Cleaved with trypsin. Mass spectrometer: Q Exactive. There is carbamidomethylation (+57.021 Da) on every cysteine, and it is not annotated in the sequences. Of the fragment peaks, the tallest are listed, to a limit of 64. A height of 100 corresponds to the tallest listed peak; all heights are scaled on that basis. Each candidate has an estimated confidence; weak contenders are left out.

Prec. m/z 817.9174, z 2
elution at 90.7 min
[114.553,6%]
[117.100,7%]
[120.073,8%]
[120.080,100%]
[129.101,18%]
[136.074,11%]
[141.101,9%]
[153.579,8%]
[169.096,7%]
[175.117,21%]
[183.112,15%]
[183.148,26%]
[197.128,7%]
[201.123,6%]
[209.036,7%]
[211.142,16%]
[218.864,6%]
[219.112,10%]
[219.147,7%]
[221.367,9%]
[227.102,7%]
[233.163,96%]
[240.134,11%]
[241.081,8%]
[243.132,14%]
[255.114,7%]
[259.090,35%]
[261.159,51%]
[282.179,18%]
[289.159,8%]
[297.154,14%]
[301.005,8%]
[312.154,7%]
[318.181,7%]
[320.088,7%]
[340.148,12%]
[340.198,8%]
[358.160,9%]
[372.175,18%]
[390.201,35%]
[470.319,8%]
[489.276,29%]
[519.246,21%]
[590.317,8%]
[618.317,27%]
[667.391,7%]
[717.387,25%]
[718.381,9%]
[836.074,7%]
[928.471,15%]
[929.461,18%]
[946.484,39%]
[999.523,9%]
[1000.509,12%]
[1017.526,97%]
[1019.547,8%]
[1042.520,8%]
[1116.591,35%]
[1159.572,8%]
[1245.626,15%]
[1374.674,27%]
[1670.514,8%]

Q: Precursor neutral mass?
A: It comes to 1633.820 Da, via (m/z − 1.00728) × 2.

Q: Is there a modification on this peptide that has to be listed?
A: None.

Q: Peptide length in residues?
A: 14 amino acid residues.

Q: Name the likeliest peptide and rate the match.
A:
1. FLEEVAQTVESLNR (0.99)

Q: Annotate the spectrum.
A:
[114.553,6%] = unknown
[117.100,7%] = unknown
[120.073,8%] = unknown
[120.080,100%] = F immonium
[129.101,18%] = unknown
[136.074,11%] = unknown
[141.101,9%] = unknown
[153.579,8%] = unknown
[169.096,7%] = unknown
[175.117,21%] = y1
[183.112,15%] = int(TV-H2O)
[183.148,26%] = unknown
[197.128,7%] = unknown
[201.123,6%] = int(TV)
[209.036,7%] = unknown
[211.142,16%] = unknown
[218.864,6%] = unknown
[219.112,10%] = unknown
[219.147,7%] = unknown
[221.367,9%] = unknown
[227.102,7%] = unknown
[233.163,96%] = a2
[240.134,11%] = unknown
[241.081,8%] = int(EE-H2O)
[243.132,14%] = int(LE)
[255.114,7%] = unknown
[259.090,35%] = int(EE)
[261.159,51%] = b2
[282.179,18%] = unknown
[289.159,8%] = y2
[297.154,14%] = unknown
[301.005,8%] = unknown
[312.154,7%] = unknown
[318.181,7%] = unknown
[320.088,7%] = unknown
[340.148,12%] = int(EEV-H2O)
[340.198,8%] = unknown
[358.160,9%] = int(EEV)
[372.175,18%] = int(LEE)
[390.201,35%] = b3
[470.319,8%] = unknown
[489.276,29%] = y4
[519.246,21%] = b4
[590.317,8%] = a5
[618.317,27%] = b5
[667.391,7%] = unknown
[717.387,25%] = y6
[718.381,9%] = unknown
[836.074,7%] = unknown
[928.471,15%] = y8-H2O
[929.461,18%] = y8-NH3
[946.484,39%] = y8
[999.523,9%] = b9-H2O
[1000.509,12%] = b9-NH3
[1017.526,97%] = b9
[1019.547,8%] = unknown
[1042.520,8%] = unknown
[1116.591,35%] = y10
[1159.572,8%] = unknown
[1245.626,15%] = y11
[1374.674,27%] = y12
[1670.514,8%] = unknown

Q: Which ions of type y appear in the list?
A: y1, y2, y4, y6, y8, y10, y11 and y12.

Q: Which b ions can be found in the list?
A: b2, b3, b4, b5 and b9.

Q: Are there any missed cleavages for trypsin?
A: No.

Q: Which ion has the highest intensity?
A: Identity of m/z 120.080: F immonium - the immonium ion of phenylalanine.